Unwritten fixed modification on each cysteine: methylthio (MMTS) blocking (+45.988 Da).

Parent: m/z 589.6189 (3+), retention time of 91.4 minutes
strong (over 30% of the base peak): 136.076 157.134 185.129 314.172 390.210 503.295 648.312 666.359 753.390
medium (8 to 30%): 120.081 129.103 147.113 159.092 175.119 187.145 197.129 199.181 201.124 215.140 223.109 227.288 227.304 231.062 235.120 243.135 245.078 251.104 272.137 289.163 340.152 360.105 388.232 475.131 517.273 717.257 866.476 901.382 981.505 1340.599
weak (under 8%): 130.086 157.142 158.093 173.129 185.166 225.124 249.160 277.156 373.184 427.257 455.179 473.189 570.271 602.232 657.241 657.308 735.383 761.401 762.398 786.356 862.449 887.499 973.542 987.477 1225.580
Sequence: AIEIDDEDISYLTNR - 0.99
Mods: none; Intensity explained: 76%; Backbone bonds with an ion: 13 of 14; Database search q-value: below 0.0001; Precursor neutral mass: 1765.835 Da; Specificity: one end was not made by the enzyme; Residues the ladder does not order: A1-I2
Fragment matches:
136.076	immonium Y
157.134	a2+
158.093	y1-NH3+
173.129	IS-CO internal
175.119	y1+
185.129	b2+
187.145	LT-CO internal
197.129	LT-H2O internal
201.124	IS internal
215.140	LT internal
223.109	SY-CO internal
225.124	IE-H2O internal
231.062	DD internal
243.135	IE internal
245.078	DE internal
249.160	YL-CO internal
251.104	SY internal
272.137	y2-NH3+
277.156	YL internal
289.163	y2+
314.172	b3+
360.105	DDE internal
373.184	y3-NH3+
390.210	y3+
427.257	b4+
473.189	EIDD internal
475.131	DDED internal
503.295	y4+
657.308	b6+
666.359	y5+
735.383	y6-H2O+
753.390	y6+
786.356	b7+
866.476	y7+
901.382	b8+
981.505	y8+
1225.580	y10+
1340.599	y11+

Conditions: The origin of the sample is Arabidopsis thaliana. Sample details: strain: Col-0; material: seedlings, 7-day-old; extract: streptavidin pull-down of biotinylated proteins, on-bead trypsin digest. The digesting enzyme was trypsin. The mass spectrometer used was Orbitrap Exploris 480, with HCD as the fragmentation method.